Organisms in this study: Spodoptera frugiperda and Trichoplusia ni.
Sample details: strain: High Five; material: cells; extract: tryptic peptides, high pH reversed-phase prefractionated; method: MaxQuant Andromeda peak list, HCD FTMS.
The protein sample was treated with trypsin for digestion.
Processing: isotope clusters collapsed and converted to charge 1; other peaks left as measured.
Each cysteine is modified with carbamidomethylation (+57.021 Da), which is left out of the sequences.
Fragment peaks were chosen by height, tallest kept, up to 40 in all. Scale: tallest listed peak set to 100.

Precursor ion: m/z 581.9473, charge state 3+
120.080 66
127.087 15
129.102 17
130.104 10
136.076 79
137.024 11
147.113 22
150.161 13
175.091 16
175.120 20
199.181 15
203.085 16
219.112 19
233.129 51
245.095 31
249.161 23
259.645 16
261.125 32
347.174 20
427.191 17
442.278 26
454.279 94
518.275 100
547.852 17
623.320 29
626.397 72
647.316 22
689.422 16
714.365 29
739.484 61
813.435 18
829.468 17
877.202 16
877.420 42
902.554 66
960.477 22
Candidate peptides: {"FAQYLPM[+15.9949]VMEPVM[+15.9949]R": "90%", "FAQYLPMVM[+15.9949]EPVM[+15.9949]R": "10%"}
Mods: oxidation on M7 and oxidation on M13
Precursor mass error: +0.4 ppm
Fragment assignments (top candidate): y1 (175.120), y4 (518.275), y4²⁺ (259.645), y5 (647.316), y7 (877.420), b2 (219.112), b3 (347.174), b5 (623.320), y4-CH4SO (454.279), y6-CH4SO (714.365), F immonium (120.080), Y immonium (136.076)